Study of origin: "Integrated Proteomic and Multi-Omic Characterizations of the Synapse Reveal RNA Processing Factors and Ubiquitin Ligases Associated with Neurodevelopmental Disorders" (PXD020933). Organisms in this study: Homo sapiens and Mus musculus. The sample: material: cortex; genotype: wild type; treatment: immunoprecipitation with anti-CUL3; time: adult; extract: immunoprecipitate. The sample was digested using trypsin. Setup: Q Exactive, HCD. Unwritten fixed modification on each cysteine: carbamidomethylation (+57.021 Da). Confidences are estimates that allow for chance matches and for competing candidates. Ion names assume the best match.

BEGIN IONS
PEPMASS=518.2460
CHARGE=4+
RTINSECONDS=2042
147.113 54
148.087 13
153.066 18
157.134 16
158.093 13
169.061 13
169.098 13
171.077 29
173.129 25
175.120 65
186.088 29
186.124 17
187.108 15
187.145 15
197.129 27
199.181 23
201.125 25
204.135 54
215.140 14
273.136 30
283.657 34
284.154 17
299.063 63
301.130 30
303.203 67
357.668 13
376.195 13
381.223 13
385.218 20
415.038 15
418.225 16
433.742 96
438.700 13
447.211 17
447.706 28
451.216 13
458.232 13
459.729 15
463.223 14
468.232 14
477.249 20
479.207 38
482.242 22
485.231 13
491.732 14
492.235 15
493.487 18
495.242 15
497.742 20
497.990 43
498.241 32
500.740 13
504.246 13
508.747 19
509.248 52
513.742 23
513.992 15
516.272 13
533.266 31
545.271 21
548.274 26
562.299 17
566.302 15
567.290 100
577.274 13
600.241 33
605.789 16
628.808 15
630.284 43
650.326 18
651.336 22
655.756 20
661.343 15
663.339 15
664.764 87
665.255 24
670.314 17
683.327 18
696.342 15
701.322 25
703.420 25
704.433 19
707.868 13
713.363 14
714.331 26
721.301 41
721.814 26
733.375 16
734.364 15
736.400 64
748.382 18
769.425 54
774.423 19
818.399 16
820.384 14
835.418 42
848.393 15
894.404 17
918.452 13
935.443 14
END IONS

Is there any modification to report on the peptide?
Yes. To be listed: oxidation on M6 and oxidation on M10.

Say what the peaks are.
| m/z | ion |
|---|---|
| 147.11 | y1 +K |
| 204.14 | y2 +G |
| 303.20 | y3 +V |
| 418.23 | y4 +D |
| 533.27 | y5 +D |
| 661.34 | y6 +K |
| 748.38 | y7 +S |
| 835.42 | y8 +S |
| 491.73 | y9++ +M[+15.9949] |
| 548.27 | y10++ +L |
| 605.79 | y11++ +D |
| 670.31 | y12++ +E |
| 447.21 | y12+++ |
| 186.12 | y2-H2O |
| 187.11 | y2-NH3 |
| 818.40 | y8-NH3 |
| 918.45 | y9-CH4SO |
| 459.73 | y9-CH4SO++ |
| 516.27 | y10-CH4SO++ |
| 381.22 | b3-NH3 |
| 566.30 | b5-H2O |
| 567.29 | b5-NH3 |
| 283.66 | b5-H2O++ |
| 714.33 | b6-NH3 |
| 357.67 | b6-NH3++ |
| 479.21 | b8-H2O++ |
| 513.74 | p-H2O++++ |
| 513.99 | p-NH3++++ |
| 492.24 | y9++ 13C |

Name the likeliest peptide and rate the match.
QLRADM[+15.9949]EDLM[+15.9949]SSKDDVGK, probability 0.99

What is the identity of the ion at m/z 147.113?
The ion at m/z 147.113 is y1, corresponding to the last residue (K), charge 1+.

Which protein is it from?
Myosin-10 (MYH10, P35580, Homo sapiens), residues 1508 to 1525; it is shared, with other genes numbering 1.

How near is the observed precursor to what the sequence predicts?
By calculation the m/z is 518.2424, which means an error of +6.9 ppm.